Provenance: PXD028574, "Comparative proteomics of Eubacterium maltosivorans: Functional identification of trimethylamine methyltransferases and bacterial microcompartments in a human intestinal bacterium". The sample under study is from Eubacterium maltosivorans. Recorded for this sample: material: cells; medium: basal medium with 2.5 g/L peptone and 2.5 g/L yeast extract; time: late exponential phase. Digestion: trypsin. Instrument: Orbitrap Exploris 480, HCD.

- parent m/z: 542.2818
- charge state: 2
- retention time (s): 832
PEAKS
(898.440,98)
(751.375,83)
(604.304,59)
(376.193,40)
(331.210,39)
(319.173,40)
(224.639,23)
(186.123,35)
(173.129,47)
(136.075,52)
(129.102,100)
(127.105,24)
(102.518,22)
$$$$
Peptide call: GKFFGTDGVR (90%)
Modified residues: none
Chemical formula: C49H74N14O14
Calculated mass: 1082.5509 Da
Share of listed intensity explained: 53%
Bond coverage: 4 of 9
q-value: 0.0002
Organism: Eubacterium maltosivorans
Observed mass: 1082.549 Da
Order taken from the database: G1-K2, G5-D7, G8-R10
Ion assignments:
ion	m/z
y3	331.210
y6	604.304
y7	751.375
y7^2	376.193
y8	898.440
b2	186.123